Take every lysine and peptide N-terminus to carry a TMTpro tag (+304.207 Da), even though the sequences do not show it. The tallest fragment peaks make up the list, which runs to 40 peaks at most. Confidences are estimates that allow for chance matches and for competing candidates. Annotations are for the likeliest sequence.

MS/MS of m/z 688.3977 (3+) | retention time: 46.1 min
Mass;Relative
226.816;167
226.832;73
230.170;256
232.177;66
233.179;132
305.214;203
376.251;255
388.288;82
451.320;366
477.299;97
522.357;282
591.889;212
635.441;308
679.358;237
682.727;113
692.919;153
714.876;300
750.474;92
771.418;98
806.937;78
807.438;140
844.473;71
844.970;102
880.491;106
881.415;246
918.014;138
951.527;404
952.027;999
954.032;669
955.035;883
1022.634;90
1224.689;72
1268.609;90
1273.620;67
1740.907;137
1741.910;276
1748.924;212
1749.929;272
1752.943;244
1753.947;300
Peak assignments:
* 451.320 = y1
* 635.441 = y3
* 714.876 = b8++
* 522.357 = y2
* 376.251 = b1
* 881.415 = b6
* 679.358 = b4
* 591.889 = y5++
* 305.214 = whole tag
* 692.919 = y7++
* 807.438 = b10++ isotope
* 682.727 = prec-NH3+++
* 844.970 = y10++ isotope
* 771.418 = b9++
* 477.299 = b2
* 750.474 = y4
* 806.937 = b10++
* 844.473 = y10++
Likeliest peptide: ATSDSDKDLAK
Match probability: 0.99
Not ruled out: none close
Molecular formula: C70[13C]21H154N16[15N]6O30 | Calculated mass: 2062.1728 Da | Mass error: -0.7 ppm | Explained intensity: 37% | Bond coverage: 8 of 10 | Precursor neutral mass: 2062.171 Da | Order not shown by the fragments: S3-D4, S5-D6

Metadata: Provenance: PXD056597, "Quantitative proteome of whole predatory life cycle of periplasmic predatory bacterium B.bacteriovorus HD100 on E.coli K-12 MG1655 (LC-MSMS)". The sample analysed here came from Bdellovibrio bacteriovorus HD100. The sample: strain: HD100 and K-12 MG1655; material: cell pellet; genotype: wild type; medium: Ca/HEPES buffer. The sample was digested using trypsin. Spectrometer: Orbitrap Fusion Lumos.